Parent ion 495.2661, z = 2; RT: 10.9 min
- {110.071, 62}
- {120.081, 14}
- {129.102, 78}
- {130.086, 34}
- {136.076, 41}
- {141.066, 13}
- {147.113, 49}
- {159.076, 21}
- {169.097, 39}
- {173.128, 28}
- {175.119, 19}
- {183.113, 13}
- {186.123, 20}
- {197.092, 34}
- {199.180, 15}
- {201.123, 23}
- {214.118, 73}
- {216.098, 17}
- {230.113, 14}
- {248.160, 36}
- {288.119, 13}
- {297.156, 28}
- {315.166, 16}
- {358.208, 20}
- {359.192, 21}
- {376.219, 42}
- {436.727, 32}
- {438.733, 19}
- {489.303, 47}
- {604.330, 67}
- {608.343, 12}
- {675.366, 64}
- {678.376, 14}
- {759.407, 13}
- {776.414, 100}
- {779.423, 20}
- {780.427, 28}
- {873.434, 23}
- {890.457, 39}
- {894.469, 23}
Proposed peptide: VNTADIQTK
Certainty: 0.99
Also possible: none
Modified residues: none; Chemical formula: C41H72N12O16; Bond coverage: 8 of 8; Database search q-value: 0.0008; Residues the ladder does not order: none
Peak annotations:
- 129.102: y_1-18
- 130.086: y_1-17
- 147.113: y_1
- 186.123: a_2
- 197.092: b_2-17
- 214.118: b_2
- 216.098: int. NT
- 230.113: int. QT
- 248.160: y_2
- 288.119: int. TAD
- 297.156: b_3-18
- 315.166: b_3
- 358.208: y_3-18
- 359.192: y_3-17
- 376.219: y_3
- 436.727: y_8-18(2+)
- 489.303: y_4
- 604.330: y_5
- 675.366: y_6
- 776.414: y_7
- 873.434: y_8-17
- 890.457: y_8

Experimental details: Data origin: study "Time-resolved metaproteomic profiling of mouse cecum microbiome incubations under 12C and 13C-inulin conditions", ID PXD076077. The protease here was trypsin. Data were collected with HCD fragmentation on Orbitrap Fusion.